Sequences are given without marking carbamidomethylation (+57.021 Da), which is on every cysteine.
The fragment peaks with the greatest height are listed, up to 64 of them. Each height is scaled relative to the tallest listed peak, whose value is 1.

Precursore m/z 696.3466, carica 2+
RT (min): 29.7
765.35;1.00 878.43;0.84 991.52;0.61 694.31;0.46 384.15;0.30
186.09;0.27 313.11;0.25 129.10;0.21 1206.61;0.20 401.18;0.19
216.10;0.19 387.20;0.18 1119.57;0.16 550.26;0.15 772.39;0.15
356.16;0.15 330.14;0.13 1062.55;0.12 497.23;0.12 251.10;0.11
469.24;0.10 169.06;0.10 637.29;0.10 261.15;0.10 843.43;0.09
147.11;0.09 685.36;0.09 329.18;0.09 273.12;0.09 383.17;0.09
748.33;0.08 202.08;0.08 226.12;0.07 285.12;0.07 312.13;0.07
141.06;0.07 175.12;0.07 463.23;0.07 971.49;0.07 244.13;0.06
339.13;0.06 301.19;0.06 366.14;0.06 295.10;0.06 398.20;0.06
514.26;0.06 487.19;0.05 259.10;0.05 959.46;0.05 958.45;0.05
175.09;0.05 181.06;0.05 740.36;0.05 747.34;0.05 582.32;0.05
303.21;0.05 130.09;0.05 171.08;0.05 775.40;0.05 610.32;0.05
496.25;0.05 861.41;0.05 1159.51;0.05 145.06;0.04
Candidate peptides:
- ANSGAIIAGSSW(+15.99)NK 90%
Mods: oxidation on W12
Precursor mass error: -3.9 ppm
Share of listed intensity explained: 76%
Source protein: 4Fe-4S ferredoxin, iron-sulfur binding domain protein (Fjoh_1635, A5FJF2)
Protein positions: 504-517
Stretches of unproven order: A1-N2
Explained peaks: 147.11 = y(1); 261.15 = y(2); 463.23 = y(3); 550.26 = y(4); 637.29 = y(5); 694.31 = y(6); 765.35 = y(7); 878.43 = y(8); 991.52 = y(9); 1062.55 = y(10); 1119.57 = y(11); 1206.61 = y(12); 186.09 = b(2); 273.12 = b(3); 330.14 = b(4); 401.18 = b(5); 514.26 = b(6); 129.10 = y(1)-H2O; 130.09 = y(1)-NH3; 244.13 = y(2)-NH3; 747.34 = y(7)-H2O; 748.33 = y(7)-NH3; 861.41 = y(8)-NH3; 169.06 = b(2)-NH3; 312.13 = b(4)-H2O; 313.11 = b(4)-NH3; 383.17 = b(5)-H2O; 384.15 = b(5)-NH3; 496.25 = b(6)-H2O; 497.23 = b(6)-NH3; 610.32 = b(7)-NH3; 145.06 = internal-SG; 202.08 = internal-NS; 216.10 = internal-SGA; 259.10 = internal-NSG; 329.18 = internal-SGAI

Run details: The material is from Flavobacterium johnsoniae UW101. Experimental condition: strain: UW101; extract: SDS-PAGE gel bands, trypsin digest. Proteolytic enzyme: trypsin. What were the spectra measured on? Orbitrap Fusion Lumos.